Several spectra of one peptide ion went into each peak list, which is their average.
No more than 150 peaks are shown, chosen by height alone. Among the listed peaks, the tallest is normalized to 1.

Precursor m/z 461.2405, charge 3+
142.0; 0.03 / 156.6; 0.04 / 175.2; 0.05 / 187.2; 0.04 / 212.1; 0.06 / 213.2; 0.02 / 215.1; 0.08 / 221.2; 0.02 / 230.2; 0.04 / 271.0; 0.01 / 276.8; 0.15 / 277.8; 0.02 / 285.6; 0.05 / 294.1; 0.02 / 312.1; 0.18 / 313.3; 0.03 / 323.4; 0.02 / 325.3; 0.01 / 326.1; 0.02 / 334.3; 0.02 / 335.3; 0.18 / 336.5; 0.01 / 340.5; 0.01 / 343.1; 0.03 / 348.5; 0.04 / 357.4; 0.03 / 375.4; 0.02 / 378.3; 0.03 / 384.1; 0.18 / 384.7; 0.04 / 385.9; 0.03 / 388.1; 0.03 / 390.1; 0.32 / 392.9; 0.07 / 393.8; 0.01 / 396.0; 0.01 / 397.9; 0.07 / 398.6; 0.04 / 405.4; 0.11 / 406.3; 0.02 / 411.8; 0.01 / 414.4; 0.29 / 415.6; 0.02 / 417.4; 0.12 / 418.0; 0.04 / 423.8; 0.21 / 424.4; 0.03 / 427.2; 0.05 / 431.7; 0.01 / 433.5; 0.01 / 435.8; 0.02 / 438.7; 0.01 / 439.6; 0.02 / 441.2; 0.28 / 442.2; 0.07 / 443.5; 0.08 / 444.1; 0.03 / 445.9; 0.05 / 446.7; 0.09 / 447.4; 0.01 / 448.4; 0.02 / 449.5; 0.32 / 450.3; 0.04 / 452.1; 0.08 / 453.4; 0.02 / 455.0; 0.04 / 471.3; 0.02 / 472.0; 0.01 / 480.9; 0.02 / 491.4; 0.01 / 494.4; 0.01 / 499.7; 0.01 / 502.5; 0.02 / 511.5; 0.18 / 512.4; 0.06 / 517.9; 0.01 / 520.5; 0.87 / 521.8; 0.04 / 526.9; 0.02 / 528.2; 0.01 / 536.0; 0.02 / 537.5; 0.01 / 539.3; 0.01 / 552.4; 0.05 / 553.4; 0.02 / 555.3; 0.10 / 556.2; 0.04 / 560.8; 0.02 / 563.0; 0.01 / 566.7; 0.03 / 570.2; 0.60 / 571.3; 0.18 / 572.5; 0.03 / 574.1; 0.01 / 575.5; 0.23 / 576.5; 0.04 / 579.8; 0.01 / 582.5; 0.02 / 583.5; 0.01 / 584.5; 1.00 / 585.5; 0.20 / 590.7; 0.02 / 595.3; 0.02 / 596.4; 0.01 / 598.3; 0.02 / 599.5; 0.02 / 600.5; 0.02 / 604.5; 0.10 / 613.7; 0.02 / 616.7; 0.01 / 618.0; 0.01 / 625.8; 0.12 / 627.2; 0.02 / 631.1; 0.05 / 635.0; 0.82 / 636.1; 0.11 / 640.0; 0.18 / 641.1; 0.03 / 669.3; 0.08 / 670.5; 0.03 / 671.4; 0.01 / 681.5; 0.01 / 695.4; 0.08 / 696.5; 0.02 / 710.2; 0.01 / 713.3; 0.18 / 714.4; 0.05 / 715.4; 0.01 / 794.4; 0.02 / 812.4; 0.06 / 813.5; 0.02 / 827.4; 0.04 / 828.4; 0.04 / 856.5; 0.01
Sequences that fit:
- ITKPDGTVEEHR: 0.99
PTMs: none; Elemental formula: C58H96N18O21; Theoretical neutral mass: 1380.6997 Da; Share of listed intensity explained: 58%; Organism: Rattus norvegicus
Ion assignments: 215.1 [b2], 276.8 [y7³⁺ or y4-H2O²⁺], 312.1 [y2], 335.3 [y5²⁺], 343.1 [b3], 390.1 [y10³⁺], 414.4 [y7²⁺], 423.8 [y11³⁺], 441.2 [y3], 442.2 [y3 isotope], 520.5 [y9²⁺], 555.3 [b5], 556.2 [b5 isotope], 570.2 [y4], 571.3 [y4 isotope], 584.5 [y10²⁺], 604.5 [b11²⁺], 625.8 [y11-H2O²⁺], 635.0 [y11²⁺], 669.3 [y5], 713.3 [b7], 714.4 [b7 isotope], 812.4 [b8], 813.5 [b8 isotope], 827.4 [y7]

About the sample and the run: Sample organism: Rattus norvegicus. The method of fragmentation was CID. Low-resolution MS/MS; allow 0.5 m/z on fragment masses.